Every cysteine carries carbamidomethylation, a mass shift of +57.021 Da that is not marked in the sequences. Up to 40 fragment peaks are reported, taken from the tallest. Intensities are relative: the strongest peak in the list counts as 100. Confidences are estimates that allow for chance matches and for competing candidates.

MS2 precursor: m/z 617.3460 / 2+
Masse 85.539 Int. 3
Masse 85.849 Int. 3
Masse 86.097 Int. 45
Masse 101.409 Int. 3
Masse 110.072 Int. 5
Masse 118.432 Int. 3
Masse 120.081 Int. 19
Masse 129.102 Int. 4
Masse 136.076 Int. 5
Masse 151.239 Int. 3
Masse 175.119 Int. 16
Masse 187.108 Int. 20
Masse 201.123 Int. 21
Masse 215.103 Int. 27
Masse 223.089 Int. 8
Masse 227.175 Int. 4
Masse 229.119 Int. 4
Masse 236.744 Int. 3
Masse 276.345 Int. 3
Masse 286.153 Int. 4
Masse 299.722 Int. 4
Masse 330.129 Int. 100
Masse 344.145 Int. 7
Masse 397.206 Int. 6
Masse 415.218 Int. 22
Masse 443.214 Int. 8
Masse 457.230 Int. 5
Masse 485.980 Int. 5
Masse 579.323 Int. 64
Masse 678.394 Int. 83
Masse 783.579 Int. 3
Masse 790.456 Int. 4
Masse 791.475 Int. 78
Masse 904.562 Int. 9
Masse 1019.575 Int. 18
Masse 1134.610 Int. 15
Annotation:
ion	m/z
y(1) +R	175.119
y(4) +YLQ	579.323
y(5) +V	678.394
y(6) +L	791.475
y(7) +I	904.562
y(9) +DD	1134.610
b(2) +VD	215.103
b(3) +D	330.129
b(4) +I	443.214
y(2)-NH3	286.153
a(2)	187.108
a(4)	415.218
int. DI-CO	201.123
int. IL	227.175
int. DI	229.119
int. DDI	344.145
int. DDIL	457.230
immonium L/I	86.097
immonium Y	136.076
Match: VDDILVYLQR
How sure: 99%
PTMs: none; Calculated mass: 1232.6765 Da; Error: +0.8 ppm; Explained intensity: 85%; Bond coverage: 7 of 9; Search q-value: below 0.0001; Source protein: Putative 2-alkenal reductase (NVIE_011300, A0A060HP70); Residues: 362-371

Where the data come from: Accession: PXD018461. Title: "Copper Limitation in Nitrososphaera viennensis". Origin (species): Nitrososphaera viennensis EN76. Conditions of this sample: strain: EN76; material: cells; treatment: copper limitation (TETA chelator); time: 13 days; extract: TRIzol protein extract. Protease for the digest: trypsin. Analysis was carried out on Q Exactive Plus. The software merged each recognised isotope cluster into one peak at charge 1.